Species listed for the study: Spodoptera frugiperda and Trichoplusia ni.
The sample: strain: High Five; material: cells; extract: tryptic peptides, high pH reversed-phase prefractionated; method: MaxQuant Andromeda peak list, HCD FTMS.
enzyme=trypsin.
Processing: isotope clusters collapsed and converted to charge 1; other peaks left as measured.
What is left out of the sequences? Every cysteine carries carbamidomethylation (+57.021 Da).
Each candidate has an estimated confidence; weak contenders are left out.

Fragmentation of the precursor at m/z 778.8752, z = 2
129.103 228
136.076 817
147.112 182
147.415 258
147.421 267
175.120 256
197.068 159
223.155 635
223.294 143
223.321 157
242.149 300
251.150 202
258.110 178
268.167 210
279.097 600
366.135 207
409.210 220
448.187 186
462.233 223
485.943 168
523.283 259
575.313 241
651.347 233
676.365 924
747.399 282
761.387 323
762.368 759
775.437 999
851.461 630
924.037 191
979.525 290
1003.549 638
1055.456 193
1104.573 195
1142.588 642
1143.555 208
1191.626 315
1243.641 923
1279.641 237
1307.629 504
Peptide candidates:
* YDSSTDLVTITADR (high)
Formula: C65H105N17O27
Intensity explained: 37%
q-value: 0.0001
Protein: 28S ribosomal protein S35, mitochondrial (LOC113508990, A0A7E5X5V2)
Residues: 210-223
Taxon: Trichoplusia ni
Residues the ladder does not order: Y1-D2, D6-L7, T11-D13
What each peak is: 136.08 imm. Y | 175.12 y_1 | 279.10 b_2 | 366.14 b_3 | 462.23 y_4 | 575.31 y_5 | 676.37 y_6 | 775.44 y_7 | 1003.55 y_9 | 1104.57 y_10 | 1191.63 y_11